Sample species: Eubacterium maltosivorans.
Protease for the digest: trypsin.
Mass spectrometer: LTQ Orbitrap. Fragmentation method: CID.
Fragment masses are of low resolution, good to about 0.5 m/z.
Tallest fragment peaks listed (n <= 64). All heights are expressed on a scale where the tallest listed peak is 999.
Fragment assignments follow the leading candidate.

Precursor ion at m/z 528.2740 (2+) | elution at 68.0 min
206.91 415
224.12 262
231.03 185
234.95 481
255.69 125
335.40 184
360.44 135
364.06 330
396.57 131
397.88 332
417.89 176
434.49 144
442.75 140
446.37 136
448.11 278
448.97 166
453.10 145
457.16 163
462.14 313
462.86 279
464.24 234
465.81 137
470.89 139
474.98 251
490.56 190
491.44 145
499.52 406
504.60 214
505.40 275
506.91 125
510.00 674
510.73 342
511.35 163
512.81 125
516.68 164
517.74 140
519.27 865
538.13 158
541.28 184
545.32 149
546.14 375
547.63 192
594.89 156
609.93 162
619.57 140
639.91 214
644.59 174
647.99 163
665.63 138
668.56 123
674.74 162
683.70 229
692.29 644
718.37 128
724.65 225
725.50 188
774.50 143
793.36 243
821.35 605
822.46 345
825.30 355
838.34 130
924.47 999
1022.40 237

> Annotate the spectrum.
mz,ion
206.91,a2
231.03,y2
234.95,b2
364.06,b3
519.27,prec-H2O++
545.32,y5
692.29,y6
821.35,y7
822.46,y7 13C
825.30,b7
924.47,b8

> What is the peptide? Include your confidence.
YAEFEGKVL
Confidence: almost certain

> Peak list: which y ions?
y2, y5, y6 and y7.